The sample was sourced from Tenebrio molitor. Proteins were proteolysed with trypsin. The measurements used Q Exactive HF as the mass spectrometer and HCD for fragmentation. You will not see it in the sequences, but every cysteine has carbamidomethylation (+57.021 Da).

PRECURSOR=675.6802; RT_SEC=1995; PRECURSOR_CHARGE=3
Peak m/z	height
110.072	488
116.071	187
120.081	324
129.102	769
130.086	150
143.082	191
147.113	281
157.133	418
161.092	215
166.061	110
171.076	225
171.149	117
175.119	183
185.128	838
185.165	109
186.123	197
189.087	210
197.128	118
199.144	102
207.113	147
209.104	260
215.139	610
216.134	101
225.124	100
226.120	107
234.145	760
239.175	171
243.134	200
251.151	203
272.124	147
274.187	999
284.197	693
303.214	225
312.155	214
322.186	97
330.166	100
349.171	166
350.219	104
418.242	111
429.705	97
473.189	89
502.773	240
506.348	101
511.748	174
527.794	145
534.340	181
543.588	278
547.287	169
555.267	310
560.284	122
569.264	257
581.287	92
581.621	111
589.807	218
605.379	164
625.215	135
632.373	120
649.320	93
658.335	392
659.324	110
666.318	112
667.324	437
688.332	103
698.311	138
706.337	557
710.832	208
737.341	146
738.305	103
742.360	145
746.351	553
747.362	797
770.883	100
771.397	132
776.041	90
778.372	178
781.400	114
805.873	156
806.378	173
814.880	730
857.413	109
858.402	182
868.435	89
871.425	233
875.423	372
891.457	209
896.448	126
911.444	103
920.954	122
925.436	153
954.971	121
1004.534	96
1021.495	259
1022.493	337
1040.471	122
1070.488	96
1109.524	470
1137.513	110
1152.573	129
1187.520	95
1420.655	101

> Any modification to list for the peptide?
No.

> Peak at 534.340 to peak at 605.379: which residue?
Peak-to-peak difference 71.039; matches alanine (A), residue mass 71.037.

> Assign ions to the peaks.
147.113: y1
234.145: y2
349.171: y3
649.320: y6
706.337: y7
891.457: y9
1004.534: y10
502.773: y10(2+)
560.284: y11(2+)
1420.655: y14
710.832: y14(2+)
746.351: y15(2+)
814.880: y16(2+)
871.425: y17(2+)
581.287: y17(3+)
920.954: y18(2+)
185.128: b2
284.197: b3
534.340: b5
605.379: b6
1021.495: b10
896.448: b18(2+)
129.102: y1-H2O
130.086: y1-NH3
216.134: y2-H2O
688.332: y7-H2O
737.341: y15-H2O(2+)
805.873: y16-H2O(2+)
157.133: a2
506.348: a5
322.186: internal-IHA
350.219: internal-VIH
473.189: internal-EDDL
110.072: immonium H
581.621: y17(3+) isotope
806.378: y16-H2O(2+) isotope

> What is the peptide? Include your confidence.
ALVIHAGEDDLGKGGKDDSK (prob. 99%)
Likely interfering peptide: ELSFQAEEDRK, charge 2, m/z 676.33; its peaks: b2 243.134, y2 303.214, b3 330.166, y3 418.242, y4 547.287, y6 747.362, y7 875.423, y8 1022.493, y9 1109.524